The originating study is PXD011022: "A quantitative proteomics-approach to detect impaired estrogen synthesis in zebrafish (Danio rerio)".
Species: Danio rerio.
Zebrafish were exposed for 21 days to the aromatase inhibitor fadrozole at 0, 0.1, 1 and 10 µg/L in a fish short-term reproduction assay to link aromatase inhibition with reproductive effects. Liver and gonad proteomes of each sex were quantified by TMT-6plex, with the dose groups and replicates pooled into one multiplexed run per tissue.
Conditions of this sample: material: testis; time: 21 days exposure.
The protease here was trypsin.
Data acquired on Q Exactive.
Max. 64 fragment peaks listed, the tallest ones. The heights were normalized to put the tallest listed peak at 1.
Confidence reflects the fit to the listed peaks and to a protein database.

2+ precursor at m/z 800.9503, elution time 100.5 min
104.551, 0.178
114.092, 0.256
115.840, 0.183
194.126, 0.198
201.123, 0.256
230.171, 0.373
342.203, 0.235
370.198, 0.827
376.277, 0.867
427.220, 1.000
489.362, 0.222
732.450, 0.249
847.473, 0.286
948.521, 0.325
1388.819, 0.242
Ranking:
- (ac)-VDLGLLTDDQLK(tmt) (99%)
PTMs: acetylation on the N-terminus and a TMT 6/10/11-plex tag on K12 | Precursor mass error: -3.9 ppm | Share of listed intensity explained: 81% | Cleavages seen: 7 of 11 | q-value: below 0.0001 | Taxon: Danio rerio | Order not fixed by the main ion series: V1-L3, D9-Q10
Annotated peaks: 427.220 -> b4, 376.277 -> y1, 370.198 -> b3, 230.171 -> intact tag, 948.521 -> y6, 847.473 -> y5, 114.092 -> a1, 732.450 -> y4, 342.203 -> a3, 489.362 -> y2